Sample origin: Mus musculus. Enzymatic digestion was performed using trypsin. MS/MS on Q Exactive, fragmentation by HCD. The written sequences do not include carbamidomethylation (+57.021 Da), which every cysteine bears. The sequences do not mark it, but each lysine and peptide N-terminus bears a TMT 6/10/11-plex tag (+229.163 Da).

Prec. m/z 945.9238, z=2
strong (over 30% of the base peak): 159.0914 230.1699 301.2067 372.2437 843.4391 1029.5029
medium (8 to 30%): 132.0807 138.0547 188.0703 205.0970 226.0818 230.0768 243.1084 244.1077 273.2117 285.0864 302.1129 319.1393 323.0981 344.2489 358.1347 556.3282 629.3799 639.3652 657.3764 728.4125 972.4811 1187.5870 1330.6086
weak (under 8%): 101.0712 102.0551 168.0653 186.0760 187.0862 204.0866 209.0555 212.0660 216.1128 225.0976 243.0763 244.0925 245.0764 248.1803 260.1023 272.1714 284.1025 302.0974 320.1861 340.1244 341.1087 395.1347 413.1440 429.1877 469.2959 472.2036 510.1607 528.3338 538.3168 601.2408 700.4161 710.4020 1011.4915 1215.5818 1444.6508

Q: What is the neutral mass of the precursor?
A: A neutral mass of 1889.833 Da follows from (m/z − 1.00728) × 2.

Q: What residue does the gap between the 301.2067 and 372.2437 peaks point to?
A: They sit 71.0370 apart, and that matches alanine (A) (residue mass 71.0371).

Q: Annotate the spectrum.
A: 205.10 = y1 +W | 319.14 = y2 +N | 301.21 = b1 +A | 372.24 = b2 +A | 469.30 = b3 +P | 556.33 = b4 +S | 657.38 = b5 +T | 728.41 = b6 +A | 843.44 = b7 +D | 972.48 = b8 +E | 1029.50 = b9 +G | 1215.58 = b10 +W | 1330.61 = b11 +D | 1444.65 = b12 +N | 187.09 = y1-H2O | 302.11 = y2-NH3 | 429.19 = y3-H2O | 538.32 = b4-H2O | 639.37 = b5-H2O | 710.40 = b6-H2O | 1011.49 = b9-H2O | 273.21 = a1 | 344.25 = a2 | 528.33 = a4 | 629.38 = a5 | 700.42 = a6 | 1187.59 = a10 | 216.11 = GW-CO internal | 230.08 = DN internal | 243.11 = NQ internal | 244.11 = GW internal | 245.08 = DE internal | 302.10 = DEG internal | 358.13 = DNQ internal | 472.20 = PSTAD internal | 601.24 = PSTADE internal | 101.07 = Imm-Q | 102.06 = Imm-E | 159.09 = Imm-W | 230.17 = tag ion

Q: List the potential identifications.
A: AAPSTADEGWDNQNW [99%]

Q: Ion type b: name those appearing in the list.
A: b1, b2, b3, b4, b5, b6, b7, b8, b9, b10, b11 and b12.

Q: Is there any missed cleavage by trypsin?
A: None were missed.